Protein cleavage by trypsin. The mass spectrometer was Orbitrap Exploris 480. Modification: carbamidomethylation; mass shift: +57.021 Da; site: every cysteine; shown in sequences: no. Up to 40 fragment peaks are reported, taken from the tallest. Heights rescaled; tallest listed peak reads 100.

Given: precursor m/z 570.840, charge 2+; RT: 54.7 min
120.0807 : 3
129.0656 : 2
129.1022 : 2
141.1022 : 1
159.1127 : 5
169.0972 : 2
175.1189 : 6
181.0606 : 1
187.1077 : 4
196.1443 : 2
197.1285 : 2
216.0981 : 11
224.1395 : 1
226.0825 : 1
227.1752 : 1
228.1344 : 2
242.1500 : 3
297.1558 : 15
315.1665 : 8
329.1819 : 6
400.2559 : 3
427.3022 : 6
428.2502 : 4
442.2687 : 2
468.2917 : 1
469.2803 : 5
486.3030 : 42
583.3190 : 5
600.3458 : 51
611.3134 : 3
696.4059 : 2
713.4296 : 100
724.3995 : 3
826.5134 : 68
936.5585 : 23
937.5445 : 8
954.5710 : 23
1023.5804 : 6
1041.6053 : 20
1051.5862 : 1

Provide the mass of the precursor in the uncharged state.
Subtract 1.00728 from the m/z and multiply the result by 2: 1139.665 Da.

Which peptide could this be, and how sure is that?
VSQILNPTLR 99%

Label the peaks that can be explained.
159.1127 a2 | 169.0972 b2-H2O | 175.1189 y1 | 187.1077 b2 | 216.0981 int. SQ | 227.1752 int. IL | 228.1344 int. LN | 242.1500 int. QI | 297.1558 b3-H2O | 315.1665 b3 | 329.1819 int. SQI | 400.2559 a4 | 428.2502 b4 | 442.2687 int. SQIL | 468.2917 y4-H2O | 469.2803 y4-NH3 | 486.3030 y4 | 583.3190 y5-NH3 | 600.3458 y5 | 696.4059 y6-NH3 | 713.4296 y6 | 826.5134 y7 | 936.5585 y8-H2O | 937.5445 y8-NH3 | 954.5710 y8 | 1041.6053 y9

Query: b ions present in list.
b2, b3 and b4.

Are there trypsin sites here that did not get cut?
No missed sites.